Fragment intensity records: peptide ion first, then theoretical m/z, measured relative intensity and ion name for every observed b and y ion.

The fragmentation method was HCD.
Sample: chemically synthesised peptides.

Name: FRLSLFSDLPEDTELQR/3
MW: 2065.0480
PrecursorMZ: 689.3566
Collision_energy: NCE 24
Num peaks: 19
175.119 20 y1+
303.178 20 y2+
382.726 20 b6++
416.262 30 y3+
426.242 10 b7++
483.756 160 b8++
494.241 999 y8++
540.298 70 b9++
545.304 30 y4+
550.783 50 y9++
617.377 50 b5+
646.352 50 y5+
761.379 110 y6+
764.445 50 b6+
851.477 20 b7+
890.421 90 y7+
966.504 450 b8+
987.474 669 y8+
1079.588 410 b9+

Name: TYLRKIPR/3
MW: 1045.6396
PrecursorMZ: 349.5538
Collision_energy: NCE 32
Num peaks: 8
175.119 180 y1+
272.172 360 y2+
335.230 80 y5++
385.256 80 y3+
391.772 999 y6++
473.303 959 y7++
513.351 220 y4+
662.398 30 b5+

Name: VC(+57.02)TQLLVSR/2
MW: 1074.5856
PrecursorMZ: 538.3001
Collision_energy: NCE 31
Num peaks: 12
175.119 280 y1+
260.106 330 b2+
262.151 170 y2+
361.154 30 b3+
361.219 190 y3+
474.303 320 y4+
488.766 150 y8++
587.388 350 y5+
602.297 20 b5+
715.446 340 y6+
816.494 999 y7+
976.524 160 y8+

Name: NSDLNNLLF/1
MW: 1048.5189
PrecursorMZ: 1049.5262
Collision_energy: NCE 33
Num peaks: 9
202.082 813 b2+
279.170 120 y2+
317.109 999 b3+
430.193 693 b4+
506.297 40 y4+
544.236 599 b5+
658.279 786 b6+
771.363 972 b7+
884.447 107 b8+

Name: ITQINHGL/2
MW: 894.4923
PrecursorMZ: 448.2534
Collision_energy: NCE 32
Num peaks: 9
132.102 999 y1+
189.123 90 y2+
215.139 380 b2+
326.182 559 y3+
440.225 410 y4+
553.309 280 y5+
681.368 240 y6+
764.405 190 b7+
782.416 569 y7+

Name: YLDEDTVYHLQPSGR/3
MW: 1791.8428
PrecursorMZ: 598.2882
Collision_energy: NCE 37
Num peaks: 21
175.119 90 y1+
232.140 40 y2+
277.155 170 b2+
319.172 50 y3+
392.182 70 b3+
397.717 340 y7++
416.225 999 y4+
479.249 210 y8++
528.783 70 y9++
544.284 460 y5+
579.307 110 y10++
636.820 90 y11++
657.368 769 y6+
701.341 70 y12++
758.855 160 y13++
794.427 729 y7+
815.397 20 y14++
957.490 719 y8+
1056.558 140 y9+
1157.606 60 y10+
1272.633 50 y11+

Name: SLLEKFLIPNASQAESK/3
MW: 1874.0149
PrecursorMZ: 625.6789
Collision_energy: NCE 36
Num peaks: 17
147.113 170 y1+
201.123 400 b2+
234.145 300 y2+
314.207 180 b3+
363.187 90 y3+
434.225 270 y4+
443.250 160 b4+
466.228 400 y9++
562.283 130 y5+
571.345 110 b5+
649.315 410 y6+
718.413 549 b6+
720.352 480 y7+
831.497 589 b7+
834.395 619 y8+
931.448 999 y9+
944.582 130 b8+

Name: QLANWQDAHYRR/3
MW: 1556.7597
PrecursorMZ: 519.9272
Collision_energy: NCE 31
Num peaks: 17
175.119 130 y1+
242.150 60 b2+
247.645 10 y3++
313.187 20 b3+
316.175 30 y4++
351.693 539 y5++
409.207 140 y6++
473.236 270 y7++
494.283 30 y3+
566.276 440 y8++
623.297 370 y9++
631.342 20 y4+
658.816 999 y10++
692.331 30 b11++
702.379 40 y5+
715.358 140 y11++
817.406 10 y6+